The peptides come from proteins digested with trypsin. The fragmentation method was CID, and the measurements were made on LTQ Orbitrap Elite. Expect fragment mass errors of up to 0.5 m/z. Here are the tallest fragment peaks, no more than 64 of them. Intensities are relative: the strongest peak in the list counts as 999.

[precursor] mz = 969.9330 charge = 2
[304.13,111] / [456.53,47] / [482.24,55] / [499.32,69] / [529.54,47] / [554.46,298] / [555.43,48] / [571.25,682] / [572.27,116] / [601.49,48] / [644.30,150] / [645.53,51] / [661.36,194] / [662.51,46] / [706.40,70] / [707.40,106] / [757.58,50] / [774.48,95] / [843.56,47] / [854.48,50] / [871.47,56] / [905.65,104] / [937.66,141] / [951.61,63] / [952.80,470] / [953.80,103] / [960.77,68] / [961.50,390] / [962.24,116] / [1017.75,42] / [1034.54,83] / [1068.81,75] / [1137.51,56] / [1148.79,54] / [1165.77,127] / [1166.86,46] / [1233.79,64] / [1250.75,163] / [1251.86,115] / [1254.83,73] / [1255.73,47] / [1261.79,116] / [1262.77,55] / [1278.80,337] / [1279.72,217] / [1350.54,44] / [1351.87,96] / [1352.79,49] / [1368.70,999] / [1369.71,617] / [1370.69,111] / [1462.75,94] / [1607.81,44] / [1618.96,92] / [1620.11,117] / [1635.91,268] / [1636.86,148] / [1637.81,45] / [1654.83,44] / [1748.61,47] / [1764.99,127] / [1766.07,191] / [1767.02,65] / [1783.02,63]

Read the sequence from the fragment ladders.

The neutral mass is 1937.851 Da for the 2+ precursor at m/z 969.9330.

The y series goes from the C-terminus, and its starting value is water plus a proton (19.018):
y2 304.13: +285.11 = a gap that fits E + R, or V + W (order open)
y ion 661.36: +357.23 = an unassigned stretch
y ion 774.48: +113.12 = L/I
y ion 905.65: +131.17 = M
y ion 1068.81: +163.16 = Y
y ion 1254.83: +186.02 = W
y ion 1368.70: +113.87 = N
y ion 1654.83: +286.13 = an unassigned stretch
y ion 1783.02: +128.19 = K/Q
From: last y ion; to: whole peptide (MH+); difference: 155.84 = R

b ladder, read from the N-terminal end, beginning with a proton (1.007):
b ion 456.53: +455.52 = an unassigned stretch
b ion 571.25: +114.72 = D
b ion 871.47: +300.22 = a gap that fits H + Y, or N + W (order open)
b ion 1034.54: +163.07 = Y
b ion 1165.77: +131.23 = M
b ion 1278.80: +113.03 = L/I
b ion 1635.91: +357.11 = an unassigned stretch
b ion 1764.99: +129.08 = E
Remainder from the last b ion to MH+ minus water: 155.86 = R

From b 456.53, y 1654.83 and the neutral mass: 171.49 = a gap that fits G + N (order open)

Sequence with mass gaps: R(K/Q)[gap 171.49]DNWYML[gap 357.11]ER. L stands for leucine or isoleucine, which have the same mass.

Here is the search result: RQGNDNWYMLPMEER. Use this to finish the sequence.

- GN: calculated 171.064, observed 171.49
- PME: calculated 357.136, observed 357.11
Whole peptide: calculated 1937.851 Da, measured 1937.851.

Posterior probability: 0.99
Explained peaks:
304.13,y2
661.36,y5
774.48,y6
905.65,y7
1068.81,y8
1254.83,y9
1368.70,y10
1654.83,y13
1783.02,y14
456.53,b4
571.25,b5
871.47,b7
1034.54,b8
1165.77,b9
1278.80,b10
1635.91,b13
1764.99,b14
644.30,y5-NH3
757.58,y6-NH3
554.46,b5-NH3
854.48,b7-NH3
1017.75,b8-NH3
1261.79,b10-NH3
1618.96,b13-NH3
843.56,a7
1250.75,a10
1607.81,a13
555.43,b5-NH3 M+1
572.27,b5 M+1
662.51,y5 M+1
1166.86,b9 M+1
1255.73,y9 M+1
1262.77,b10-NH3 M+1
1279.72,b10 M+1
1369.71,y10 M+1
1636.86,b13 M+1